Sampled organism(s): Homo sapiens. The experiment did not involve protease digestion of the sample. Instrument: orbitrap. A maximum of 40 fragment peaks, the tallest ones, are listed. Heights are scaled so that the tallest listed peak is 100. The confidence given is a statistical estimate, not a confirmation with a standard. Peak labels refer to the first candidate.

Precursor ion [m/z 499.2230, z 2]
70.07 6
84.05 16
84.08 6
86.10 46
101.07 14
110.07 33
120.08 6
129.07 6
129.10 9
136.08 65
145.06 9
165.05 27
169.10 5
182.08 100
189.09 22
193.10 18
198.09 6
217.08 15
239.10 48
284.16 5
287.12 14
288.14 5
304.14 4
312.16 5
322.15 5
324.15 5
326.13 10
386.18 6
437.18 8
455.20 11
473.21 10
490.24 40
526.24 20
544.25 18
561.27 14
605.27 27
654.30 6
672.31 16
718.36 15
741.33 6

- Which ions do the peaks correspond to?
  182.08 [y1]; 239.10 [y2]; 326.13 [y3]; 386.18 [b3]; 473.21 [b4]; 544.25 [b5]; 672.31 [b6]; 455.20 [b4-H2O]; 526.24 [b5-H2O]; 654.30 [b6-H2O]; 741.33 [b7-H2O]; 145.06 [int(SG)]; 84.05 [Imm-Q-NH3]; 101.07 [Imm-Q]; 110.07 [Imm-H]; 120.08 [Imm-F]; 136.08 [Imm-Y]

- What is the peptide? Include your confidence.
  1. HTFSAQSGY [0.99]

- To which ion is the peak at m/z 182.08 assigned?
  m/z 182.08 = y1; the last residue (Y), charge 1+.

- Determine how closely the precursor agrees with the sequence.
  The computed m/z is 499.2223; the error is therefore +1.3 ppm.